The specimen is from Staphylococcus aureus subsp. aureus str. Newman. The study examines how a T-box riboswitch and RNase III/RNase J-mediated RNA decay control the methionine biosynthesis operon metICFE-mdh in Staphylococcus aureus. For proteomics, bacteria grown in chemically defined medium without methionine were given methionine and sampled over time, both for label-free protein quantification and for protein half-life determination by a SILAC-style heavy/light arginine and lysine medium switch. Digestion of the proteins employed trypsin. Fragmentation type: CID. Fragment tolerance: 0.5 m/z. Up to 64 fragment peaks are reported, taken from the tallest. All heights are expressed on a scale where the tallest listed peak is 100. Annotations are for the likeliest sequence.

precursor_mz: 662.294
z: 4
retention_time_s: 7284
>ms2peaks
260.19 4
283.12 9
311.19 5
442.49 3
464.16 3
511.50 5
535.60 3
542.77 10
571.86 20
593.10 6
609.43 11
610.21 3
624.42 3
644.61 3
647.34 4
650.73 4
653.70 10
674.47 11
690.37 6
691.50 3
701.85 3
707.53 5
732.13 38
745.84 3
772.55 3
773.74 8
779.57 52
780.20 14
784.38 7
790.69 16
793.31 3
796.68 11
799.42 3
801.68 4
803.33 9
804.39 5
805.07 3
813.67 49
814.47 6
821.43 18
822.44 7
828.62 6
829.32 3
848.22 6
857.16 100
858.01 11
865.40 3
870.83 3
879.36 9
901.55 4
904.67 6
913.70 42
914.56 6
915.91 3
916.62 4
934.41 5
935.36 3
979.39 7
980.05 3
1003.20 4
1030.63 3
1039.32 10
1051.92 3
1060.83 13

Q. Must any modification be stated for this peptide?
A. No modification to report.

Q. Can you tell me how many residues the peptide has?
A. It contains 21 residues.

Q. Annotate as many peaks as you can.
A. 260.19 y2 +LK, 674.47 y11++, 813.67 y13++ +YD, 542.77 y13+++, 857.16 y14++ +S, 571.86 y14+++, 913.70 y15++ +L, 609.43 y15+++, 1060.83 y17++ +YM, 779.57 y19+++ +TD, 311.19 b2 +YF, 690.37 b5 +TDY, 821.43 b6 +M, 934.41 b7 +L, 796.68 b19+++, 803.33 b6-H2O, 780.20 b12-H2O++, 283.12 a2, 732.13 y12++ or b11++, 691.50 b5 isotope, 804.39 b6-H2O isotope, 822.44 b6 isotope, 935.36 b7 isotope

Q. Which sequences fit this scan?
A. YFTDYMLSYDYDADKGWHDLK
Posterior probability: 99%

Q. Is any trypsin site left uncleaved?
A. Yes: after K15 (1 in all).